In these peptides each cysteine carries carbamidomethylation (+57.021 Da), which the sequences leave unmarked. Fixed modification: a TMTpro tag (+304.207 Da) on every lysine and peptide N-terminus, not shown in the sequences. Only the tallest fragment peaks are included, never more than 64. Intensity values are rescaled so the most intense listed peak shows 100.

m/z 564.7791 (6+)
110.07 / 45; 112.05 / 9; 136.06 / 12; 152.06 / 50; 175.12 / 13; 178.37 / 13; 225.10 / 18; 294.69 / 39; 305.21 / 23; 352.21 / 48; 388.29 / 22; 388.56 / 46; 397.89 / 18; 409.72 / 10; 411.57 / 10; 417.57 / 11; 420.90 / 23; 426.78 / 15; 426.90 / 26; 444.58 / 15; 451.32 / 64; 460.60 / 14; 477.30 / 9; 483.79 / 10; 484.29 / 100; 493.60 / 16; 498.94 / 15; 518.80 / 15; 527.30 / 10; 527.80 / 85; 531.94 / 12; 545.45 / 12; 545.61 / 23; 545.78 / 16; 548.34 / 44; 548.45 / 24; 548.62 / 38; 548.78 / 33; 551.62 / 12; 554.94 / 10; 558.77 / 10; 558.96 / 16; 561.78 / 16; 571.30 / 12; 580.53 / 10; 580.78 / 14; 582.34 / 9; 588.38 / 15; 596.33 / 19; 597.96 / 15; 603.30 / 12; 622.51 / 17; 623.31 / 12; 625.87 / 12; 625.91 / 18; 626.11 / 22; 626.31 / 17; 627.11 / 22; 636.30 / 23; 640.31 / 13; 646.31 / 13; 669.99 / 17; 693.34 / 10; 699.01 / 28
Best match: KDDSHS(ph)AEDSEDEKDDHK, probability 0.65; or KDDSHSAEDS(ph)EDEKDDHK, probability 0.30
The fragments leave the site open.
Precursor neutral mass: 3382.631 Da
Ion assignments (first sequence): 451.32 -> y1; 588.38 -> y2; 294.69 -> y2 2+; 352.21 -> y3 2+; 409.72 -> y4 2+; 625.87 -> y5 2+; 460.60 -> y6 3+; 498.94 -> y7 3+; 426.78 -> b2 2+; 484.29 -> b3 2+; 527.80 -> b4 2+; 596.33 -> b5 2+; 397.89 -> b5 3+; 518.80 -> b4-H2O 2+; 548.45 -> p-H3PO4 6+; 561.78 -> p-H2O 6+; 110.07 -> Imm-H; 305.21 -> cleaved tag; 548.62 -> p-H3PO4 6+ M+1; 548.78 -> p-H3PO4 6+ M+2

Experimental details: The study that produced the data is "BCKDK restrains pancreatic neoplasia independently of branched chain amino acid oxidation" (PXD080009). The sample analysed here came from Mus musculus. Recorded for this sample: material: pancreas tissue; extract: phosphopeptide enrichment (Fe-NTA). The digest was prepared with trypsin. Mass spectrometer Orbitrap Fusion Lumos, fragmentation HCD.